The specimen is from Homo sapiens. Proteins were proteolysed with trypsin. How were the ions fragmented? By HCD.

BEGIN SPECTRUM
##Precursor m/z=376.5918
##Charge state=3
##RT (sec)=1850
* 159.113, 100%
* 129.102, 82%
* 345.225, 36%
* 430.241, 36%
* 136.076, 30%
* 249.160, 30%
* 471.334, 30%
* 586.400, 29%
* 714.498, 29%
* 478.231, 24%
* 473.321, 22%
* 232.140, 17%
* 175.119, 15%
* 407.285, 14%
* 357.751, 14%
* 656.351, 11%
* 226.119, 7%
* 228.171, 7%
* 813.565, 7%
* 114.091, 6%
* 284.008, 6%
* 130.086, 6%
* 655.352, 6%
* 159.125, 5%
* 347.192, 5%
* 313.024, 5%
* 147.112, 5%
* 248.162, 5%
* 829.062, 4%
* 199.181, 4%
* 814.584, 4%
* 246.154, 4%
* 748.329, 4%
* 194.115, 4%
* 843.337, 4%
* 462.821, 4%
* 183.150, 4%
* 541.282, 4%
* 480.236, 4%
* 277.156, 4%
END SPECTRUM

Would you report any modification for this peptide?
Modifications to report: none.

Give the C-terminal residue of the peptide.
R, that is, arginine.

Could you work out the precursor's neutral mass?
Applying (m/z − 1.00728) × 3 yields 1126.754 Da.

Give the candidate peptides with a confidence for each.
SVKVKIKLGR - firm, 99%

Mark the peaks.
159.113 → a2
345.225 → y3
471.334 → y8^2
586.400 → y5
714.498 → y6
473.321 → y4
232.140 → y2
175.119 → y1
407.285 → y7^2
357.751 → y6^2
228.171 → internal VK
813.565 → y7
462.821 → y8-NH3^2

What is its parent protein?
SWI/SNF-related matrix-associated actin-dependent regulator of chromatin subfamily A member 4 (SMARCA4, P51532), residues 1592 to 1601.

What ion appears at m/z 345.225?
m/z 345.225 is y3: the last 3 residues (LGR), charge 1+.

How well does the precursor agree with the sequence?
Compared with the calculated m/z (376.5923), the error amounts to -1.3 ppm.